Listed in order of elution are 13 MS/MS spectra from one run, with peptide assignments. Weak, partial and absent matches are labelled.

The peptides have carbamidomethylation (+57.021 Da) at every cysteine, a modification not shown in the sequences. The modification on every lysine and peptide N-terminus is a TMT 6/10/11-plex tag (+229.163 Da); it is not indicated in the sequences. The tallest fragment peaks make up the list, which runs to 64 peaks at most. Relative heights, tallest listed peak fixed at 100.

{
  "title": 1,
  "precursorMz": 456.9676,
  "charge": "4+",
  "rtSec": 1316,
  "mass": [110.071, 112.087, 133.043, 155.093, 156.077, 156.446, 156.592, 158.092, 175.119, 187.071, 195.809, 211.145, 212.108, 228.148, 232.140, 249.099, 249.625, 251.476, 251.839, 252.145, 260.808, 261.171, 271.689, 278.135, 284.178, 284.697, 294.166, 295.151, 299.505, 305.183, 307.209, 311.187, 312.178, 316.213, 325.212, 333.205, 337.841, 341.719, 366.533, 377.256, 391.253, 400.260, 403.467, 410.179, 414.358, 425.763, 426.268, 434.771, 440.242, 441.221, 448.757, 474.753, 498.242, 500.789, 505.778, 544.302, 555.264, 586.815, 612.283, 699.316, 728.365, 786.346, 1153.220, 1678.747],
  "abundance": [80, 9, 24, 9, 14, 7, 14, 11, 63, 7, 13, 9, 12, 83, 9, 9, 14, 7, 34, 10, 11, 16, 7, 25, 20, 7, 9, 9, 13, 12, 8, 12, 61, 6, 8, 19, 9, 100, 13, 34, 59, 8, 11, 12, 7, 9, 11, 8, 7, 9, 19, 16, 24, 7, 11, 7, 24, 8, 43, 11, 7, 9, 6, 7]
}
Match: RRAS[+79.9663]VCSSGGGEHR
Estimated confidence: 0.99
Monoisotopic mass: 1823.8413 Da | Organism: Homo sapiens
Fragment assignments:
110.071  immonium H
112.087  immonium R-NH3
133.043  immonium C(cam)
156.592  y2++
158.092  y1-NH3+
175.119  y1+
187.071  internal GE
212.108  y3-H2O++
249.625  y4++
260.808  b4+++
271.689  b2++
278.135  y5++
294.166  y2-H2O+
295.151  y2-NH3+
307.209  b3++
312.178  y2+
341.719  b4-H3PO4++
391.253  b5-H3PO4++
440.242  b5++
441.221  y3+
498.242  y4+
555.264  y5+
586.815  b9-H3PO4++
612.283  y6+
699.316  y7+
786.346  y8+

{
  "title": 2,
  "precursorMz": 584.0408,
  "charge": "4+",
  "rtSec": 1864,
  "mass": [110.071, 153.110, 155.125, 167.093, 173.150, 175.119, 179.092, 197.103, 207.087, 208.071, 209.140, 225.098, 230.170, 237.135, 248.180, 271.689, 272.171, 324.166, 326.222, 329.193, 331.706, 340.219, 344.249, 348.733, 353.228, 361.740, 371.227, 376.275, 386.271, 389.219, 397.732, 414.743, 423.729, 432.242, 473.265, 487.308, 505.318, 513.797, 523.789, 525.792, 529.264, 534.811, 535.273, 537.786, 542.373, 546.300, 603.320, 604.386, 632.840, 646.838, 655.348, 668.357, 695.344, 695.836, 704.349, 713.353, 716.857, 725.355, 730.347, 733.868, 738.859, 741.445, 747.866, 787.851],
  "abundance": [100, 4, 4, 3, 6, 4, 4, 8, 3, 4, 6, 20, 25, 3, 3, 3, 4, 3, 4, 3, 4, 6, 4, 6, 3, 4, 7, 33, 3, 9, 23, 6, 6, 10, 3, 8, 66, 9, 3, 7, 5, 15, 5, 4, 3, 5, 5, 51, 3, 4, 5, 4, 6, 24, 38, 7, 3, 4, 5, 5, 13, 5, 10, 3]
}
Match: RRHDS[+79.9663]VENSDSHVEK
Estimated confidence: 0.99
Monoisotopic mass: 2332.1327 Da | Organism: Homo sapiens
Fragment assignments:
110.071  immonium H
197.103  internal SH-CO
207.087  internal SH-H2O
209.140  internal HV-CO
225.098  internal SH
230.170  cleaved tag
237.135  internal HV
271.689  b2++
324.166  internal SHV
331.706  b3-NH3++
340.219  b3++
371.227  y4++
376.275  y1+
386.271  b1+
389.219  b4-NH3++
397.732  b4++
414.743  y5++
432.242  b5-H3PO4++
487.308  y2-H2O+
505.318  y2+
542.373  b2+
546.300  b7-H3PO4++
603.320  b8-H3PO4++
604.386  y3+
646.838  b9-H3PO4++
704.349  b10-H3PO4++
741.445  y4+
747.866  b11-H3PO4++
787.851  b11-H2O++

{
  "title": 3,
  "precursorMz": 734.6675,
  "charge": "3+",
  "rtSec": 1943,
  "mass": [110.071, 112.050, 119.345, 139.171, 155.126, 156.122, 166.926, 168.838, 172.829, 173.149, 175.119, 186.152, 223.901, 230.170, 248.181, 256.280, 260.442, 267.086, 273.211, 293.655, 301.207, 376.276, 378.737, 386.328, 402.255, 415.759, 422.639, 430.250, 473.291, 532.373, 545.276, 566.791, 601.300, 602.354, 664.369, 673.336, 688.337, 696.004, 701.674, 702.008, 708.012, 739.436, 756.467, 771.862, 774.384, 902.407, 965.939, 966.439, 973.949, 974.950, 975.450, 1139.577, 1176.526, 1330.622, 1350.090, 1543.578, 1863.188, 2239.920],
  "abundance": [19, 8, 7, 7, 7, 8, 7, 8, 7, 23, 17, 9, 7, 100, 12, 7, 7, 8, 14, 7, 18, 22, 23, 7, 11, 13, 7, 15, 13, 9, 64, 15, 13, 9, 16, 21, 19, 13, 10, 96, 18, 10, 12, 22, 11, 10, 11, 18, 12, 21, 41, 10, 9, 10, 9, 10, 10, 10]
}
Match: AEDQTES[+79.9663]SCESHRK
Estimated confidence: 0.95
Monoisotopic mass: 2200.9826 Da | Organism: Homo sapiens
Fragment assignments:
110.071  immonium H
230.170  cleaved tag
273.211  a1+
301.207  b1+
376.276  y1+
378.737  y4++
402.255  a2+
430.250  b2+
532.373  y2+
545.276  b3+
566.791  y7++
601.300  y8-H3PO4++
673.336  b4+
702.008  parent-H3PO4+++
739.436  y4-NH3+
756.467  y4+
774.384  b5+
902.407  y13-H3PO4++
1330.622  y9-H3PO4+

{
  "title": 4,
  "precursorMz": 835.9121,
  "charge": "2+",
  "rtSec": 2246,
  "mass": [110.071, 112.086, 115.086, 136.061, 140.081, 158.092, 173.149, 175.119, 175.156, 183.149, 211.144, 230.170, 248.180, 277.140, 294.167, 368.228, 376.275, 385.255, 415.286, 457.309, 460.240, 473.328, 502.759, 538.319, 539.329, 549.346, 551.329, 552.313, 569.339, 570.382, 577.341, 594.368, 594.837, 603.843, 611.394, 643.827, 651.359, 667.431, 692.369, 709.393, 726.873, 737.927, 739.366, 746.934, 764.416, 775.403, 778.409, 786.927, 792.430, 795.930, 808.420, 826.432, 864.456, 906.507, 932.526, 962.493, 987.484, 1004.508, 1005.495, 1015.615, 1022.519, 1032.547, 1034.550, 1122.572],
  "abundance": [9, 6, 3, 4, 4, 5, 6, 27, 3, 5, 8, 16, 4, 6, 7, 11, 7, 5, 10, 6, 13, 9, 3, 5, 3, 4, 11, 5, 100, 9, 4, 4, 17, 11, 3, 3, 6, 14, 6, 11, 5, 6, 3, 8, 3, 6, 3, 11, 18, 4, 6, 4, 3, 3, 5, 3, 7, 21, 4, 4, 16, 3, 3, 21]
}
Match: ARHDT[+79.9663]PDPSPLR
Estimated confidence: 0.99
Monoisotopic mass: 1669.8140 Da | Organism: Homo sapiens
Fragment assignments:
110.071  immonium H
112.086  immonium R-NH3
158.092  y1-NH3+
175.119  y1+
183.149  internal PL-CO
211.144  internal PL
230.170  cleaved tag
294.167  internal RH
368.228  y3-NH3+
385.255  y3+
457.309  b2+
502.759  b7-H3PO4++
551.329  y5-H2O+
552.313  y5-NH3+
569.339  y5+
577.341  b3-NH3+
594.368  b3+
692.369  b4-NH3+
709.393  b4+
786.927  parent-H3PO4++
792.430  b5-H3PO4+
864.456  y8-H3PO4+
1004.508  b7-H3PO4+

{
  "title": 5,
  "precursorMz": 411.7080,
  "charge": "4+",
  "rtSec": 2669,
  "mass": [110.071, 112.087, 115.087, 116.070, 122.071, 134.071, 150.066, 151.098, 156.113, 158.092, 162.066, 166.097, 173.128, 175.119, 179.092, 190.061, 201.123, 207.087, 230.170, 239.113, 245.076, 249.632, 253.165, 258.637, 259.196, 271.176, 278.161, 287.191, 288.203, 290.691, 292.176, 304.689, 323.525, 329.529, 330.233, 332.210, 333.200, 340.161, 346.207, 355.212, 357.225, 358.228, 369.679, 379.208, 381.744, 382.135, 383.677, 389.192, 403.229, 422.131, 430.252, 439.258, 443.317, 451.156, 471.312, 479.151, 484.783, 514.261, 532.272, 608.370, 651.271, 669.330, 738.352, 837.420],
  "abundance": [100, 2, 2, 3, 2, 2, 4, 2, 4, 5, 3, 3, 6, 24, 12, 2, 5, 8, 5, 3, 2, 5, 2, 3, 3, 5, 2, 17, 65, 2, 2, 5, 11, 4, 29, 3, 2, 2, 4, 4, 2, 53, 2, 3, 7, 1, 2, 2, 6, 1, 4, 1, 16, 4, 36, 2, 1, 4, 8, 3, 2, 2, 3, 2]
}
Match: GALHTVS[+79.9663]HEDIR
Estimated confidence: 0.98
Monoisotopic mass: 1642.8031 Da | Organism: Homo sapiens
Fragment assignments:
110.071  immonium H
112.087  immonium R-NH3
158.092  y1-NH3+
173.128  internal TV-CO
175.119  y1+
201.123  internal TV
230.170  cleaved tag
239.113  internal HT
245.076  internal ED
259.196  a1+
271.176  y2-NH3+
287.191  b1+
288.203  y2+
304.689  b4++
330.233  a2+
340.161  y11++++
346.207  b5-H2O++
355.212  b5++
358.228  b2+
369.679  y6-H3PO4++
382.135  internal HED
403.229  y3+
439.258  b7-H3PO4++
443.317  a3+
471.312  b3+
514.261  y4-H2O+
532.272  y4+
608.370  b4+
669.330  y5+
738.352  y6-H3PO4+
837.420  y7-H3PO4+

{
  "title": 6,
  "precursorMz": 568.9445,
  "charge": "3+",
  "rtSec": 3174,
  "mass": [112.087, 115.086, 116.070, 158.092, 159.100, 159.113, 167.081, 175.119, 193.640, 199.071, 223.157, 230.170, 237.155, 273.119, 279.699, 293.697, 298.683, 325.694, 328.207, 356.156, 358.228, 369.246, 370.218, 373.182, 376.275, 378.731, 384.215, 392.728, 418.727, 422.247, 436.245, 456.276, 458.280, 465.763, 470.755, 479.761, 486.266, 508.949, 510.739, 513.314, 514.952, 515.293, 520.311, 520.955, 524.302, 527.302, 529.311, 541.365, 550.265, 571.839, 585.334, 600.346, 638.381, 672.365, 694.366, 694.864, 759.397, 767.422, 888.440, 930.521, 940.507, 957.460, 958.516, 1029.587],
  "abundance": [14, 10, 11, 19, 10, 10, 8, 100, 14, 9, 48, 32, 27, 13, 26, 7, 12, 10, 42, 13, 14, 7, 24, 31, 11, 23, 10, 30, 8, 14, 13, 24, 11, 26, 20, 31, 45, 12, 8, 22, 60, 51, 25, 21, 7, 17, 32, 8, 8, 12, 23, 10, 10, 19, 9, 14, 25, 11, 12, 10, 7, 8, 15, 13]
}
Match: RSLS[+79.9663]ESSVIM[+15.9949]DR
Estimated confidence: 0.95
Monoisotopic mass: 1703.8116 Da | Organism: Homo sapiens
Fragment assignments:
112.087  immonium R-NH3
158.092  y1-NH3+
175.119  y1+
193.640  b1++
230.170  cleaved tag
237.155  b2++
273.119  y2-NH3+
293.697  b3++
328.207  b4-H3PO4++
373.182  y3-CH4SO+
392.728  b5-H3PO4++
436.245  b6-H3PO4++
456.276  b2-NH3+
479.761  b7-H3PO4++
486.266  y4-CH4SO+
550.265  y4+
585.334  y5-CH4SO+
672.365  y6-CH4SO+
759.397  y7-CH4SO+
888.440  y8-CH4SO+
958.516  b7-H3PO4+

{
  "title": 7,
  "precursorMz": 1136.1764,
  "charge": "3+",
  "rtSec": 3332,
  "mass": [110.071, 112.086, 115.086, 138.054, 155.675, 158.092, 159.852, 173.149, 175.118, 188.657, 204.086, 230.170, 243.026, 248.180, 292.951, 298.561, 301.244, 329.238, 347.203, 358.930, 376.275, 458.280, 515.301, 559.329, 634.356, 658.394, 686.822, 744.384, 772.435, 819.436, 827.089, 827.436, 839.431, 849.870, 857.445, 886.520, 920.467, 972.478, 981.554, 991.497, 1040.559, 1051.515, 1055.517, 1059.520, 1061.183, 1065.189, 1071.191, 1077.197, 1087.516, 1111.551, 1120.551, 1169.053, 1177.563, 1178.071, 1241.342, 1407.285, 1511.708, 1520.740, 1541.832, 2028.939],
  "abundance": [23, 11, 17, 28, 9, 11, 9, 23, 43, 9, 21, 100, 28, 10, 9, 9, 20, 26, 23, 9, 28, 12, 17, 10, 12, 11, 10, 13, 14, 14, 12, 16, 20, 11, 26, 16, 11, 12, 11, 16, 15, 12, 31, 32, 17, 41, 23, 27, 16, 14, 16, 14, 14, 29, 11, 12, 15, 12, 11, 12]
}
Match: VETVNREPLTMHSDREDDT[+79.9663]AS[+79.9663]VSTATR
Estimated confidence: 0.15
Close rivals: VETVNREPLTMHSDREDDT[+79.9663]ASVST[+79.9663]ATR (0.10); VETVNREPLTMHSDREDDTAS[+79.9663]VST[+79.9663]ATR (0.10); VETVNREPLTMHSDREDDTASVS[+79.9663]T[+79.9663]ATR (0.10)
The doubt is over which residue is modified.
Fragment assignments under the best match:
110.071  immonium H
112.086  immonium R-NH3
158.092  y1-NH3+
175.118  y1+
230.170  cleaved tag
301.244  a1+
329.238  b1+
347.203  y3+
458.280  b2+
559.329  b3+
634.356  y6+
658.394  b4+
772.435  b5+
1040.559  b7-NH3+
1169.053  b18-NH3++
1177.563  b18++
1178.071  b18++ 13C

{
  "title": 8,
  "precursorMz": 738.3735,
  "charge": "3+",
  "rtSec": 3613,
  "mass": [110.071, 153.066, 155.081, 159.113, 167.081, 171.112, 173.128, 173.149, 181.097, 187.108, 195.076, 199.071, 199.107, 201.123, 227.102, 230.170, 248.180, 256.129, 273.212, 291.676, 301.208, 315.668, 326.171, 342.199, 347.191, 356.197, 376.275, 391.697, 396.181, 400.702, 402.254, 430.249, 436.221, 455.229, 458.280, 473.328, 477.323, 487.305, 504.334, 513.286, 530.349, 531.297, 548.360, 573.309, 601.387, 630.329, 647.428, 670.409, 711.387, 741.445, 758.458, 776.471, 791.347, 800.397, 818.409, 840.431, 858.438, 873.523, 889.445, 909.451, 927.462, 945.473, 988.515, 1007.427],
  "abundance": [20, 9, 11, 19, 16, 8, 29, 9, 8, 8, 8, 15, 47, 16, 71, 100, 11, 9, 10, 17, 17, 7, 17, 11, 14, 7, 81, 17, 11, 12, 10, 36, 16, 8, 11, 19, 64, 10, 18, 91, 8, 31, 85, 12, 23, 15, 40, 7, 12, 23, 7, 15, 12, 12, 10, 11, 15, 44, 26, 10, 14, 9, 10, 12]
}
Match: AETPTESVS[+79.9663]EPEVATK
Estimated confidence: 0.40
Close rivals: AETPT[+79.9663]ESVSEPEVATK (0.25); AET[+79.9663]PTESVSEPEVATK (0.25); AETPTES[+79.9663]VSEPEVATK (0.05)
The doubt is over which residue is modified.
Organism: Homo sapiens
Fragment assignments under the best match:
159.113  internal SV-CO
171.112  internal VA
181.097  internal TP-H2O
187.108  internal SV
199.107  internal TP
227.102  internal EP
230.170  cleaved tag
273.212  a1+
301.208  b1+
326.171  internal PEV
376.275  y1+
402.254  a2+
430.249  b2+
477.323  y2+
513.286  b3-H2O+
530.349  y3-H2O+
531.297  b3+
548.360  y3+
647.428  y4+
711.387  b5-H2O+
758.458  y5-H2O+
776.471  y5+
840.431  b6-H2O+
858.438  b6+
873.523  y6+
927.462  b7-H2O+
945.473  b7+

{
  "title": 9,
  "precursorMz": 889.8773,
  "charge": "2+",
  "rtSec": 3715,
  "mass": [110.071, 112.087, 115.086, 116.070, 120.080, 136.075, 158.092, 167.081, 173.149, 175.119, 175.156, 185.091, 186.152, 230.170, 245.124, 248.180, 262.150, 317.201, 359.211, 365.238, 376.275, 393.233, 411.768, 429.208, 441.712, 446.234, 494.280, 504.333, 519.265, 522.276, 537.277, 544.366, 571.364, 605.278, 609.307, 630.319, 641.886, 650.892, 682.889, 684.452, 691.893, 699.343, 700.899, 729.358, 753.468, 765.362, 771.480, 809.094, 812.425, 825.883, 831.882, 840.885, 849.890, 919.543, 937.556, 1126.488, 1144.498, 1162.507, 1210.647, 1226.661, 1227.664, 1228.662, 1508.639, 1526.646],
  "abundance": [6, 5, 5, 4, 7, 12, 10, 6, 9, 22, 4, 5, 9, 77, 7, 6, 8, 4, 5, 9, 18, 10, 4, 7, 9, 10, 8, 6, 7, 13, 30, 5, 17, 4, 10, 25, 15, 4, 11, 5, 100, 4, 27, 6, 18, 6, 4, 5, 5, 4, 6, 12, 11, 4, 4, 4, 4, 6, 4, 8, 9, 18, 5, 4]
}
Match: YESS[+79.9663]SYTDQFSR
Estimated confidence: 0.50
Close rivals: YESSS[+79.9663]YTDQFSR (0.35); YESSSYT[+79.9663]DQFSR (0.10)
The doubt is over which residue is modified.
Organism: Homo sapiens
Fragment assignments under the best match:
112.087  immonium R-NH3
120.080  immonium F
136.075  immonium Y
158.092  y1-NH3+
175.119  y1+
230.170  cleaved tag
245.124  y2-NH3+
262.150  y2+
365.238  a1+
393.233  b1+
494.280  a2+
519.265  y4-H2O+
522.276  b2+
537.277  y4+
609.307  b3+
765.362  b5-H3PO4+
840.885  parent-H3PO4++
1144.498  b8-H3PO4+

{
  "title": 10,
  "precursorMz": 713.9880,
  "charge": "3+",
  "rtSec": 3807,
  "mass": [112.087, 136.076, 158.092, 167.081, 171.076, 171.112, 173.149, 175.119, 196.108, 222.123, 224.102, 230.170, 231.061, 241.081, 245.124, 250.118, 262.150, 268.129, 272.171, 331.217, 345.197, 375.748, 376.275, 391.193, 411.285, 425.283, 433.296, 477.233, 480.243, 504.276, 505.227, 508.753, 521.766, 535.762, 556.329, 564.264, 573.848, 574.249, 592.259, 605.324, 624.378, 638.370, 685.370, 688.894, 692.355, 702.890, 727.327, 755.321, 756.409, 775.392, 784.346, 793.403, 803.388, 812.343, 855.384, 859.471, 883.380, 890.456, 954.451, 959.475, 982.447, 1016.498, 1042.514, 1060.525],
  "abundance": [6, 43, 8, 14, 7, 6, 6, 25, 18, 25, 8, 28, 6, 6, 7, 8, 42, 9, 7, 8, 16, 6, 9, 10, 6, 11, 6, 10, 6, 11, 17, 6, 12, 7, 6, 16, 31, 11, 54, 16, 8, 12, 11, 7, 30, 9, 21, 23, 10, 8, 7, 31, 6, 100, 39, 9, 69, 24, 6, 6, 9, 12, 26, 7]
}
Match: DCSYGAVTS[+79.9663]PTSTLESR
Estimated confidence: 0.98
Monoisotopic mass: 2138.9394 Da | Organism: Homo sapiens
Fragment assignments:
112.087  immonium R-NH3
136.076  immonium Y
158.092  y1-NH3+
171.112  internal AV
175.119  y1+
230.170  cleaved tag
245.124  y2-NH3+
262.150  y2+
345.197  b1+
391.193  y3+
477.233  a2+
480.243  y9-H3PO4++
504.276  y4+
505.227  b2+
564.264  a3+
574.249  b3-H2O+
592.259  b3+
605.324  y5+
692.355  y6+
727.327  a4+
755.321  b4+
775.392  y7-H2O+
784.346  a5+
793.403  y7+
812.343  b5+
855.384  a6+
883.380  b6+
890.456  y8+
954.451  a7+
959.475  y9-H3PO4+
982.447  b7+
1060.525  y10-H3PO4+

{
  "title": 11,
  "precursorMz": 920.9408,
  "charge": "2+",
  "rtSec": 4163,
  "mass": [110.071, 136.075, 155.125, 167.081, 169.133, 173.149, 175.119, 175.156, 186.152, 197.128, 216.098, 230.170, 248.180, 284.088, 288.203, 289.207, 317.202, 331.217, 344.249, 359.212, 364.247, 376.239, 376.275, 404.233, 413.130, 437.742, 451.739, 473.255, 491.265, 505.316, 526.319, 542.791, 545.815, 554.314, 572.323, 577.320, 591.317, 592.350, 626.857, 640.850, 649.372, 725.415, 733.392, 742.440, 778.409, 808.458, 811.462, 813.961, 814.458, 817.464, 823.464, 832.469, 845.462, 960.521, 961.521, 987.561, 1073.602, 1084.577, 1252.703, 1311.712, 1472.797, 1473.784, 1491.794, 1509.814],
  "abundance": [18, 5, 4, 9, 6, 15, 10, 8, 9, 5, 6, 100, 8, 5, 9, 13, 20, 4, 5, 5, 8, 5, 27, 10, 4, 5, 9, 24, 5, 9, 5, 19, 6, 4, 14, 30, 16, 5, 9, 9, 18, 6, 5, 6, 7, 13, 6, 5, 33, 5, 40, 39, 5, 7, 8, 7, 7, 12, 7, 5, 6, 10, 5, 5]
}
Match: SSS[+79.9663]VLS[+79.9663]LEGSEK
Estimated confidence: 0.95
Monoisotopic mass: 1839.8674 Da | Organism: Homo sapiens
Fragment assignments:
230.170  cleaved tag
289.207  a1+
317.202  b1+
376.239  a2+
376.275  y1+
404.233  b2+
437.742  y6-NH3++
473.255  b3-H3PO4+
505.316  y2+
572.323  b4-H3PO4+
592.350  y3+
649.372  y4+
778.409  y5+
960.521  y7-H3PO4+
961.521  y7-H3PO4+ 13C
1073.602  y8-H3PO4+

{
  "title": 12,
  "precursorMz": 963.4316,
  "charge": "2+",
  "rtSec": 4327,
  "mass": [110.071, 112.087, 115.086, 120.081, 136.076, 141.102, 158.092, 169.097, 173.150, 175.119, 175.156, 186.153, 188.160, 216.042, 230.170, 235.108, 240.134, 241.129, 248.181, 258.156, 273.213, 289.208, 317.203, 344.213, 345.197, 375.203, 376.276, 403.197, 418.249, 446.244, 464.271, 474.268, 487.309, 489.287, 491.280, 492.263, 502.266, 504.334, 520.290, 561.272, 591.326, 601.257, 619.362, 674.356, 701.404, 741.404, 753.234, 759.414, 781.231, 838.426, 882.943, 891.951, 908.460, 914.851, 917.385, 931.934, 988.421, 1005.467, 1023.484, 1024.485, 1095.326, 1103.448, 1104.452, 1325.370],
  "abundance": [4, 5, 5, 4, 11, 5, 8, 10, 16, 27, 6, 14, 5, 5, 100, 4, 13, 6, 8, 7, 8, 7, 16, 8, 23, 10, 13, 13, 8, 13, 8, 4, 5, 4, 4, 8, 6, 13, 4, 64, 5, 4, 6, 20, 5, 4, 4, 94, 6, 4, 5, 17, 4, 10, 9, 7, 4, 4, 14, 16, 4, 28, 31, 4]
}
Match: SEDIY[+79.9663]ADPAAYVM[+15.9949]R
Estimated confidence: 0.98
Monoisotopic mass: 1924.8481 Da | Organism: Homo sapiens
Fragment assignments:
112.087  immonium R-NH3
136.076  immonium Y
158.092  y1-NH3+
175.119  y1+
216.042  immonium Y(ph)
230.170  cleaved tag
240.134  internal PAA
258.156  y2-CH4SO+
289.208  a1+
317.203  b1+
403.197  internal PAAY
418.249  a2+
446.244  b2+
502.266  internal PAAYV
520.290  y4-CH4SO+
561.272  b3+
591.326  y5-CH4SO+
674.356  b4+
759.414  y7-CH4SO+
917.385  b5+
988.421  b6+
1103.448  b7+
1104.452  b7+ 13C

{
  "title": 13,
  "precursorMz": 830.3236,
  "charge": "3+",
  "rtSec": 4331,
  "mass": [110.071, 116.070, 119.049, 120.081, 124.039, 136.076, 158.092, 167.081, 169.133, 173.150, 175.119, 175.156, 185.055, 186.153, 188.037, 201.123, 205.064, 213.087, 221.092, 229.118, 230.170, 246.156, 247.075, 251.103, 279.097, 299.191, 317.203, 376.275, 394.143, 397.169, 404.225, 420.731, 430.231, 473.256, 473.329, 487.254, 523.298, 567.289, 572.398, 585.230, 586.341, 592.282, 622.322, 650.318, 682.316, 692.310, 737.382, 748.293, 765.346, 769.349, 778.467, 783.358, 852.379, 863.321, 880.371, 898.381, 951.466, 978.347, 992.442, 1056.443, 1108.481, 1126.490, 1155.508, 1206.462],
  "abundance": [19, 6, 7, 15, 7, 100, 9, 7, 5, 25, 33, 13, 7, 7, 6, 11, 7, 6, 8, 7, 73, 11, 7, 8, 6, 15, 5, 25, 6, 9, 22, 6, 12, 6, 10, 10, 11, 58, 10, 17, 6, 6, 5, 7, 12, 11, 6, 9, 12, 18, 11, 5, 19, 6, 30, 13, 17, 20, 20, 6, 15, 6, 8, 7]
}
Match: S[+79.9663]MGYDDLDYGM[+15.9949]M[+15.9949]SDYGTAR
Estimated confidence: 0.99
Monoisotopic mass: 2487.9473 Da | Organism: Homo sapiens
Fragment assignments:
136.076  immonium Y
158.092  y1-NH3+
175.119  y1+
201.123  internal DL-CO
205.064  internal GM[+15.9949]
221.092  internal GY
229.118  internal DL
230.170  cleaved tag
246.156  y2+
251.103  internal YD-CO
279.097  internal YD
397.169  b1+
404.225  y4+
430.231  b2-H3PO4+
487.254  b3-H3PO4+
567.289  y5+
585.230  b3+
650.318  b4-H3PO4+
682.316  y6+
748.293  b4+
765.346  b5-H3PO4+
769.349  y7+
852.379  y8-CH4SO+
863.321  b5+
880.371  b6-H3PO4+
898.381  y8-H2O+
978.347  b6+
1056.443  y10-CH4SO+
1108.481  b8-H3PO4+
1206.462  b8+

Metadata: Biological source: Homo sapiens. Recorded for this sample: strain: HuCCT1; material: biliary tract cancer cells; extract: IMAC phosphopeptide enrichment. Proteolytic enzyme: trypsin. Tandem mass spectra were obtained on Q Exactive.